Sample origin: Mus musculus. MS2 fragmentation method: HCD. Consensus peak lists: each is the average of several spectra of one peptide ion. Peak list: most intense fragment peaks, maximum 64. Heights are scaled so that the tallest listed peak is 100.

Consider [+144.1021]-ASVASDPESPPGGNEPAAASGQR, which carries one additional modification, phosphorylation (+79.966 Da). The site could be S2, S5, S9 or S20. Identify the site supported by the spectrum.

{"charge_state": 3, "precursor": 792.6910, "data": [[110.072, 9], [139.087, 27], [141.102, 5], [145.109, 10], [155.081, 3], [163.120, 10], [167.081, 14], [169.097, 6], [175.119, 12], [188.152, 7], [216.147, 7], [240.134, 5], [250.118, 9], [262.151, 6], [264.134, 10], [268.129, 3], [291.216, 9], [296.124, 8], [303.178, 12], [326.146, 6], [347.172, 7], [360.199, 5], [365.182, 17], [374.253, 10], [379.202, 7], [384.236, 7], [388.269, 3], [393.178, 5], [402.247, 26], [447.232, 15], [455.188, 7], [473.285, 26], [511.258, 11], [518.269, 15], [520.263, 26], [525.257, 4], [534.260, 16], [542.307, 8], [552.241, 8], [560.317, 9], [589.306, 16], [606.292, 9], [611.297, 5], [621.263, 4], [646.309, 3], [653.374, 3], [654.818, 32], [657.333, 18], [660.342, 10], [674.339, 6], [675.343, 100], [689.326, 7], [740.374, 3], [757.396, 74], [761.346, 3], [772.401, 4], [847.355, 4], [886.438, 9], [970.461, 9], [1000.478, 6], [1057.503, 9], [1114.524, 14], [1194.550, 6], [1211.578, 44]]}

When tested against b5 at 560.317, b6 at 675.343 and b7 at 772.401, the placement at S9 holds and the placement at S5 does not. What is seen for b3 at 402.247, b4 at 473.285 and b6 at 675.343 fits S9 and does not fit S2. Supporting ion data: y14++ at 654.818, y8 at 757.396 and y13 at 1211.578. Fit: S9, not S20. The modification lies on S9, hence [+144.1021]-ASVASDPES[+79.9663]PPGGNEPAAASGQR.

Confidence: 0.99
Fragment assignments: 141.102: int PA-CO, 145.109: whole tag, 155.081: int PG, 169.097: int PA, 175.119: y1, 188.152: a1, 216.147: b1, 240.134: int PAA, 303.178: b2, 326.146: int PGGN, 360.199: y3, 374.253: a3, 379.202: y8++, 384.236: b3-H2O, 402.247: b3, 447.232: y4, 455.188: int PGGNE, 473.285: b4, 518.269: y5, 542.307: b5-H2O, 552.241: int PPGGNE, 560.317: b5, 589.306: y6, 606.292: y13++, 646.309: y14-NH3++, 654.818: y14++, 657.333: b6-H2O, 660.342: y7, 675.343: b6, 689.326: y15-H3PO4++, 740.374: y8-NH3, 757.396: y8, 772.401: b7, 886.438: y9, 970.461: b9-H3PO4, 1000.478: y10, 1057.503: y11, 1114.524: y12, 1194.550: y13-NH3, 1211.578: y13